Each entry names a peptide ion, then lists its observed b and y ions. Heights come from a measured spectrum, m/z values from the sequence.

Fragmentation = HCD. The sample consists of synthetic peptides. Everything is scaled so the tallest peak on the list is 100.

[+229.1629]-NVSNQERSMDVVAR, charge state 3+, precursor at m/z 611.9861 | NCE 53
	175.119 = 100 "y1"
	344.213 = 88 "b1"
	444.293 = 36 "y4"
	443.282 = 31 "b2"
	345.224 = 16 "y3"
	246.156 = 15 "y2"
	530.314 = 15 "b3"
	644.357 = 9 "b4"
	695.833 = 8 "b10++"
	559.320 = 6 "y5"
	696.338 = 5 "y12++"
	777.392 = 5 "y7"
	690.360 = 3 "y6"
	772.415 = 3 "b5"
	901.458 = 3 "b6"
	529.283 = 2 "b7++"
	572.799 = 1 "b8++"

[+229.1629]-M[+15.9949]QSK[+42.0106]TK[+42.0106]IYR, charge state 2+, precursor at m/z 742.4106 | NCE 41
	175.119 = 100 "y1"
	338.182 = 28 "y2"
	621.372 = 28 "y4"
	1107.616 = 22 "y8"
	979.557 = 20 "y7"
	892.525 = 19 "y6"
	451.266 = 16 "y3"
	722.420 = 16 "y5"
	377.206 = 9 "b1"
	863.449 = 7 "b5"
	1033.555 = 5 "b6"
	505.264 = 3 "b2"
	592.296 = 3 "b3"
	762.402 = 3 "b4"
	1146.639 = 2 "b7"

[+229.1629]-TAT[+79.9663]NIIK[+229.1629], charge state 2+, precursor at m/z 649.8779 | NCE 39
	376.276 = 100 "y1"
	489.360 = 63 "y2"
	331.218 = 47 "b1"
	716.487 = 38 "y4"
	402.255 = 31 "b2"
	602.444 = 20 "y3"
	810.396 = 4 "b5"
	923.480 = 4 "b6"

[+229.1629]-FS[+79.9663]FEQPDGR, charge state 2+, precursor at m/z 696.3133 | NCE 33
	232.140 = 100 "y2"
	444.220 = 15 "y4"
	848.390 = 15 "y7"
	572.279 = 13 "y5"
	377.239 = 12 "b1"
	948.407 = 9 "b5"
	820.348 = 7 "b4"
	1160.486 = 7 "b7"
	175.119 = 6 "y1"
	544.237 = 4 "b2"
	701.321 = 4 "y6"
	347.167 = 1 "y3"

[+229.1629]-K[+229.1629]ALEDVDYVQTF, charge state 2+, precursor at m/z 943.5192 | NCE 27
	615.361 = 100 "b7++"
	696.892 = 95 "b8++"
	746.427 = 74 "b9++"
	810.456 = 67 "b10++"
	860.980 = 18 "b11++"
	166.086 = 13 "y1"
	267.134 = 11 "y2"
	395.193 = 11 "y3"
	1491.846 = 10 "b9"
	557.847 = 9 "b6++"
	1229.714 = 9 "b7"
	1392.777 = 9 "b8"
	1015.619 = 6 "b5"
	587.428 = 4 "b1"
	1114.687 = 3 "b6"
	658.465 = 2 "b2"
	771.549 = 2 "b3"
	900.592 = 2 "b4"
	494.261 = 1 "y4"

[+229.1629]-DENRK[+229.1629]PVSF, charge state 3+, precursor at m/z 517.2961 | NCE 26
	538.824 = 100 "y7++"
	474.240 = 45 "b2"
	603.346 = 45 "y8++"
	345.197 = 25 "b1"
	372.696 = 12 "b4++"
	449.239 = 9 "y4"
	253.118 = 8 "y2"
	551.324 = 8 "b5++"
	806.497 = 7 "y5"
	166.086 = 4 "y1"

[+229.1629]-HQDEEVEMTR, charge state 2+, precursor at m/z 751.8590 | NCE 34
	175.119 = 100 "y1"
	893.403 = 88 "y7"
	610.315 = 63 "b3"
	868.400 = 60 "b5"
	367.229 = 56 "b1"
	1136.489 = 49 "y9"
	1096.511 = 47 "b7"
	434.704 = 46 "b5++"
	407.207 = 44 "y3"
	635.318 = 32 "y5"
	1008.430 = 31 "y8"
	764.361 = 29 "y6"
	967.468 = 27 "b6"
	1328.599 = 25 "b9"
	495.288 = 20 "b2"
	739.357 = 20 "b4"
	484.238 = 17 "b6++"
	548.759 = 15 "b7++"
	536.250 = 13 "y4"
	1227.551 = 10 "b8"
	276.167 = 9 "y2"
	664.803 = 5 "b9++"

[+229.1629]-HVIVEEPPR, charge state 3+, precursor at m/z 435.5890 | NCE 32
	466.298 = 100 "b2"
	367.229 = 73 "b1"
	369.224 = 63 "y3"
	726.378 = 50 "y6"
	627.310 = 48 "y5"
	579.382 = 39 "b3"
	498.267 = 21 "y4"
	175.119 = 14 "y1"
	290.194 = 7 "b3++"
	233.652 = 6 "b2++"
	272.172 = 6 "y2"
	678.450 = 6 "b4"
	839.462 = 6 "y7"
	185.116 = 4 "y3++"
	184.118 = 3 "b1++"
	339.729 = 3 "b4++"
	807.493 = 3 "b5"
	404.250 = 2 "b5++"

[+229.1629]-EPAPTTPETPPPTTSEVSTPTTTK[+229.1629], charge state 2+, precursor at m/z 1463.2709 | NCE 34
	776.472 = 100 "y5"
	1153.594 = 92 "b9"
	826.451 = 62 "b6"
	359.213 = 57 "b1"
	527.303 = 57 "b3"
	886.978 = 51 "y15++"
	1772.948 = 35 "y15"
	964.551 = 32 "y7"
	1284.168 = 32 "y23++"
	1052.546 = 30 "b8"
	376.276 = 22 "y1"
	725.403 = 19 "b5"
	877.519 = 16 "y6"
	578.371 = 14 "y3"
	1200.123 = 14 "y21++"
	1675.895 = 14 "y14"
	456.266 = 11 "b2"
	477.323 = 11 "y2"
	838.451 = 11 "y14++"
	1063.620 = 11 "y8"
	1250.647 = 8 "b10"
	1279.694 = 8 "y10"
	1578.842 = 8 "y13"
	937.501 = 5 "y16++"
	1380.742 = 5 "y11"